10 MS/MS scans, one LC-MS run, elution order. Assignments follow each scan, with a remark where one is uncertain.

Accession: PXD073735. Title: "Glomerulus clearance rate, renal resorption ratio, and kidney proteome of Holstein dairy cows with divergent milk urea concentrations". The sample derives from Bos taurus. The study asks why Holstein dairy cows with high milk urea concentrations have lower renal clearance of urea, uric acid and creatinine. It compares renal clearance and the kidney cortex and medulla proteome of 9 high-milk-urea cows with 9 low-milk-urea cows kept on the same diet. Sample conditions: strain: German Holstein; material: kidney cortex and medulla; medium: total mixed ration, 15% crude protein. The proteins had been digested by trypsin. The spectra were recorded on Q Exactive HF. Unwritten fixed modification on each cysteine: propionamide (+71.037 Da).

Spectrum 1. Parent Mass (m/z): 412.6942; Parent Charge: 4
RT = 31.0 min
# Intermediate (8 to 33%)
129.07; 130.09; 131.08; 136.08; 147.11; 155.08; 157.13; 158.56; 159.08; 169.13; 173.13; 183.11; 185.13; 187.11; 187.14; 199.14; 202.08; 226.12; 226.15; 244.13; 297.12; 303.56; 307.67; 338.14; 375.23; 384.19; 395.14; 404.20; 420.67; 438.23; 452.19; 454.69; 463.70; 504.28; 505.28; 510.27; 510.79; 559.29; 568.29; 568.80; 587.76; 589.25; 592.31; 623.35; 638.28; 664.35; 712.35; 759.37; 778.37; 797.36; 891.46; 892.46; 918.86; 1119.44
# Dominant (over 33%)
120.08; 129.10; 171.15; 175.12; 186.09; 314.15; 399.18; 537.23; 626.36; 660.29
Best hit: TGTITTFEHAHNM(+31.99)R
P(correct): 0.90
Next best: none close
Backbone bonds with an ion: 11 of 13; Protein's organism: Bos taurus
Peaks accounted for:
ion	m/z
imm. F	120.08
a_2+	131.08
b_2+	159.08
y_1+	175.12
y_2+	338.14
y_6++	399.18
y_3+	452.19
y_7-H2O++	454.69
y_7++	463.70
y_8++	537.23
y_9++	587.76
y_4+	589.25
y_10++	638.28
y_5+	660.29
y_6+	797.36

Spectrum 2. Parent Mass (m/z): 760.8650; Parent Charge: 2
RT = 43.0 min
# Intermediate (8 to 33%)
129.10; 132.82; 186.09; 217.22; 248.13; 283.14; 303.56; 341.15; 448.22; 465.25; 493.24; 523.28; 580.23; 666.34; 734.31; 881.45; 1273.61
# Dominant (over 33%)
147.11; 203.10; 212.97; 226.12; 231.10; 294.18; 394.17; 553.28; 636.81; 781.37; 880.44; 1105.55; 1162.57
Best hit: TEQGPQVDE(+14.02)TQFK
P(correct): 0.90
Next best: none close
Backbone bonds with an ion: 9 of 12; Protein's organism: Bos taurus
Peaks accounted for:
ion	m/z
y_1-H2O+	129.10
y_1+	147.11
QG internal	186.09
a_2+	203.10
PQ internal	226.12
b_2+	231.10
QGP internal	283.14
y_2+	294.18
b_3-H2O+	341.15
y_4+	523.28
y_9++	553.28
y_11-H2O++	636.81
y_5+	666.34
y_6+	781.37
y_7+	880.44
y_9+	1105.55
y_10+	1162.57
y_11-NH3+	1273.61

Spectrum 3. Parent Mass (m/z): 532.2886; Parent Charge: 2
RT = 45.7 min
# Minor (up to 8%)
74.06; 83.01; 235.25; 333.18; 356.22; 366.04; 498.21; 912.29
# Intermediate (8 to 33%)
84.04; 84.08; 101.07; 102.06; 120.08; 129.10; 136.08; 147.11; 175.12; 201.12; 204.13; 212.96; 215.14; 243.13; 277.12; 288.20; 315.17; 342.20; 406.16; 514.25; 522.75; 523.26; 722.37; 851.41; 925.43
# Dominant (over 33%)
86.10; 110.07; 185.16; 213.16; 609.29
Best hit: VLELP(+15.99)YEGK
P(correct): 0.75
Next best: none close
Peaks accounted for:
ion	m/z
imm. E-H2O	84.04
imm. K-NH3	84.08
imm. L/I	86.10
imm. E	102.06
y_1-H2O+	129.10
imm. Y	136.08
y_1+	147.11
a_2+	185.16
y_2+	204.13
b_2+	213.16
LE-CO internal	215.14
LE internal	243.13
P(+15.99)Y internal	277.12
y_3-H2O+	315.17
y_3+	333.18
b_3+	342.20
LEL internal	356.22
P(+15.99)YE internal	406.16
y_5+	609.29
y_6+	722.37
y_7+	851.41

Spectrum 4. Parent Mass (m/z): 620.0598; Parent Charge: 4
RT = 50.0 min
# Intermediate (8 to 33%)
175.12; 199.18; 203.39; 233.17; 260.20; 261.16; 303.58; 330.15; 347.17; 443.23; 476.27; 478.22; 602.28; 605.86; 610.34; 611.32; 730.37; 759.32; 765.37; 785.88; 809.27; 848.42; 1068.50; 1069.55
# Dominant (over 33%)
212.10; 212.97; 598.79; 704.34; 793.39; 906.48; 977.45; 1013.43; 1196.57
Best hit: SANPHDHPVIQPNYLSTETDIK with an M+1 precursor
P(correct): 0.90
Next best: none close
Backbone bonds with an ion: 9 of 21; Protein's organism: Bos taurus
Peaks accounted for:
ion	m/z
NP internal	212.10
y_2+	260.20
y_4+	476.27
b_9++	478.22
b_11++	598.79
b_13++	704.34
b_7+	759.32
b_14++	785.88
y_7+	793.39
y_8+	906.48
b_10+	1068.50
y_9+	1069.55
b_11+	1196.57

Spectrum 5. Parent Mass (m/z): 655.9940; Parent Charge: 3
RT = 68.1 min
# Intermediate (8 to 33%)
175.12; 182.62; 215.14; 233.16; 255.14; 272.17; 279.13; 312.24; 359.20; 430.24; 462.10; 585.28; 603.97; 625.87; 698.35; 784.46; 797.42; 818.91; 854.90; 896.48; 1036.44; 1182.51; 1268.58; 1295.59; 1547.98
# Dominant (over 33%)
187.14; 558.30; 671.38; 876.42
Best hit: TLDSW(+31.99)RDEFLIQASPR
P(correct): 0.80
Next best: none close
Peaks accounted for:
ion	m/z
y_1+	175.12
a_2+	187.14
b_2+	215.14
y_2-NH3+	255.14
y_2+	272.17
y_3+	359.20
y_4+	430.24
y_5+	558.30
y_6+	671.38
y_7+	784.46
y_13++	818.91
y_14++	876.42
b_9+	1182.51
b_10+	1295.59

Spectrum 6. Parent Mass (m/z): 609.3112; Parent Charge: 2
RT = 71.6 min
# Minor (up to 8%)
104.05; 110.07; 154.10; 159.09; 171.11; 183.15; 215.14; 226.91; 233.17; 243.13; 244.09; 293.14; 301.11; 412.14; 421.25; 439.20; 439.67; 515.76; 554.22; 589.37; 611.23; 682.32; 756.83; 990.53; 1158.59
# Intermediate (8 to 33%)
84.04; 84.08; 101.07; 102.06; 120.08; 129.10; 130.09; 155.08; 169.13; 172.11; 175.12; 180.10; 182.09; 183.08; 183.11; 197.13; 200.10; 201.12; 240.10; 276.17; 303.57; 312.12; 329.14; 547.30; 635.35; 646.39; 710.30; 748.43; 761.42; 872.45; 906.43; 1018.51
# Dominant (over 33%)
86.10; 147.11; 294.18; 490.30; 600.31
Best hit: QAEQDGVPVFK
P(correct): 0.99
Next best: none close
Backbone bonds with an ion: 8 of 10; Protein's organism: Bos taurus
Peaks accounted for:
ion	m/z
imm. E-H2O	84.04
imm. K-NH3	84.08
a_1+	101.07
imm. E	102.06
imm. F	120.08
y_1-H2O+	129.10
y_1-NH3+	130.09
y_1+	147.11
VP-CO internal	169.13
a_2+	172.11
b_2-H2O+	182.09
b_2-NH3+	183.08
VP internal	197.13
b_2+	200.10
QD internal	244.09
y_2-H2O+	276.17
y_2+	294.18
QDG internal	301.11
b_3-NH3+	312.12
b_3+	329.14
b_4-H2O+	439.20
y_4+	490.30
b_5-H2O+	554.22
y_5+	589.37
precursor-H2O++	600.31
b_6-H2O+	611.23
y_6+	646.39
b_7-H2O+	710.30
y_7+	761.42
y_8-NH3+	872.45
b_9-H2O+	906.43
y_9+	1018.51

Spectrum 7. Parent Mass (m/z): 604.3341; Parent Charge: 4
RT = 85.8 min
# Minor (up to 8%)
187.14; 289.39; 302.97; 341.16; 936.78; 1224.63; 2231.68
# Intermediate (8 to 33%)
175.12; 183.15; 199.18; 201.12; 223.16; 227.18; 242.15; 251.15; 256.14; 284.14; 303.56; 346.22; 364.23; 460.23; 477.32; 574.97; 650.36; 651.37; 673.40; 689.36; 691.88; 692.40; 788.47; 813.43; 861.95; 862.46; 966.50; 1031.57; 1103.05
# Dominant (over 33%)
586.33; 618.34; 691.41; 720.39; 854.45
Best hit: HLILVDPWGFPLRPADPSQVR with an M+1 precursor
P(correct): 0.99
Next best: none close
Backbone bonds with an ion: 10 of 20; Protein's organism: Bos taurus
Peaks accounted for:
ion	m/z
y_1+	175.12
LI-CO internal	199.18
a_2+	223.16
LI internal	227.18
b_2+	251.15
PW-CO internal	256.14
PW internal	284.14
PWG internal	341.16
b_3-H2O+	346.22
b_3+	364.23
b_4+	477.32
y_15+++	574.97
y_5+	586.33
y_11++	618.34
b_6-H2O+	673.40
b_6+	691.41
y_12++	691.88
y_13++	720.39
b_7+	788.47
y_14++	813.43
y_15++	861.95
b_9+	1031.57

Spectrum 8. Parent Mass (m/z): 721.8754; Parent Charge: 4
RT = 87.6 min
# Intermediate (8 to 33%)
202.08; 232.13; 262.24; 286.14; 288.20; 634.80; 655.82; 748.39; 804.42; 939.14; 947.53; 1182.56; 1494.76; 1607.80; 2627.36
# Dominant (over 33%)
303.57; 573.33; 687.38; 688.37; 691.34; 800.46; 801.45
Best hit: LGDPAEYAH(+15.99)LVQAIIENSFLNGEVIR
P(correct): 0.20
Next best: LGDP(+15.99)AEYAHLVQAIIENSFLNGEVIR (prob. 0.15)
Peaks accounted for under the best match:
ion	m/z
NS internal	202.08
b_3+	286.14
y_2+	288.20
y_5+	573.33
b_12++	655.82
y_6+	687.38
b_13++	691.34
y_7+	800.46
b_15++	804.42
y_8+	947.53
b_11+	1182.56
b_14+	1494.76

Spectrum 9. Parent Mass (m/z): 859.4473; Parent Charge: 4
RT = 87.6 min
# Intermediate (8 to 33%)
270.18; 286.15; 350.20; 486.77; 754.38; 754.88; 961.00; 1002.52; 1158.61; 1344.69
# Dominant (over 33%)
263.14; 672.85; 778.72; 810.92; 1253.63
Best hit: GLVWPNGLTLDYEQNLIYWADANLEKIER with an M+1 precursor
P(correct): 0.45
Next best: GLVWPN(+0.98)GLTLDYEQNLIYWADANLEKIER (prob. 0.10)
Peaks accounted for under the best match:
ion	m/z
b_3+	270.18
y_2-H2O+	286.15
y_8++	486.77
y_11++	672.85
y_12++	754.38
y_12++ isotope	754.88
y_13++	810.92
y_10+	1158.61
y_11+	1344.69

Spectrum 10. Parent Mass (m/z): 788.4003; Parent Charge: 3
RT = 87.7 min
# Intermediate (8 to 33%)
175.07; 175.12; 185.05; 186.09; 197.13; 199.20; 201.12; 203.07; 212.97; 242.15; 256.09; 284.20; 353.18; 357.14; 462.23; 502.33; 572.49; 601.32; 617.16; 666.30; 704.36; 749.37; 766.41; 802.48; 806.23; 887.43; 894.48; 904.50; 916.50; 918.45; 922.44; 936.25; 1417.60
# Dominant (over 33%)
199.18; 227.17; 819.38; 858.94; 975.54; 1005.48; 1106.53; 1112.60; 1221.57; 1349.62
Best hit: DSATAQAWFSAIHATVSDLLTR with an M+2 precursor
P(correct): 0.90
Next best: none close
Backbone bonds with an ion: 8 of 21; Protein's organism: Bos taurus
Peaks accounted for:
ion	m/z
a_2+	175.07
y_1+	175.12
b_2-H2O+	185.05
b_2+	203.07
b_3-H2O+	256.09
b_4-H2O+	357.14
y_4+	502.33
y_15++	858.94
y_16++	894.48
y_8+	904.50
y_9+	975.54
y_10+	1112.60